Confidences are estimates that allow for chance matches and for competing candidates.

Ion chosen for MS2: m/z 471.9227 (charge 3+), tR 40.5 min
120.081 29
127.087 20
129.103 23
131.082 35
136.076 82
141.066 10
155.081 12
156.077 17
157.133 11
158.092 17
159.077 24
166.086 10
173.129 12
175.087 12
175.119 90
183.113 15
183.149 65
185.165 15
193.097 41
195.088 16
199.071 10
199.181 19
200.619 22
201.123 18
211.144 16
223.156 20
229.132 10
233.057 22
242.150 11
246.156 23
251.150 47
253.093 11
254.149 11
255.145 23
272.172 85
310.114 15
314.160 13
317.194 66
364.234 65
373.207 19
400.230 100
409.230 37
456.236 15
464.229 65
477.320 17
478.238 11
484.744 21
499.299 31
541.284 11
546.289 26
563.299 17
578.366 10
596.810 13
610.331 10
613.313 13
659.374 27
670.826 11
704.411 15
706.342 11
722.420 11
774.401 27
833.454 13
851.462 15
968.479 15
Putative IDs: {"IIHLTGSEVM[Oxidation]AAR": 0.99}
Matched intensity: 36%
Backbone bonds with an ion: 9 of 12
Measured neutral mass: 1412.746 Da
Order not fixed by the main ion series: I1-H3, G6-S7
Ions assigned:
120.081 29 unassigned
127.087 20 unassigned
129.103 23 unassigned
131.082 35 unassigned
136.076 82 unassigned
141.066 10 unassigned
155.081 12 unassigned
156.077 17 unassigned
157.133 11 unassigned
158.092 17 y1-NH3
159.077 24 unassigned
166.086 10 unassigned
173.129 12 unassigned
175.087 12 unassigned
175.119 90 y1
183.113 15 unassigned
183.149 65 unassigned
185.165 15 unassigned
193.097 41 unassigned
195.088 16 unassigned
199.071 10 unassigned
199.181 19 a2
200.619 22 unassigned
201.123 18 unassigned
211.144 16 unassigned
223.156 20 unassigned
229.132 10 y2-NH3
233.057 22 unassigned
242.150 11 unassigned
246.156 23 y2
251.150 47 unassigned
253.093 11 unassigned
254.149 11 unassigned
255.145 23 unassigned
272.172 85 unassigned
310.114 15 unassigned
314.160 13 unassigned
317.194 66 y3
364.234 65 b3
373.207 19 unassigned
400.230 100 y4-CH4SO
409.230 37 unassigned
456.236 15 unassigned
464.229 65 y4
477.320 17 b4
478.238 11 unassigned
484.744 21 unassigned
499.299 31 y5-CH4SO
541.284 11 unassigned
546.289 26 unassigned
563.299 17 y5
578.366 10 b5
596.810 13 unassigned
610.331 10 unassigned
613.313 13 unassigned
659.374 27 unassigned
670.826 11 unassigned
704.411 15 b7-H2O
706.342 11 unassigned
722.420 11 b7
774.401 27 unassigned
833.454 13 b8-H2O
851.462 15 b8
968.479 15 unassigned

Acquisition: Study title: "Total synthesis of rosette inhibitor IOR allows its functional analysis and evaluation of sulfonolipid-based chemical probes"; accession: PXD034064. Proteolytic enzyme: trypsin.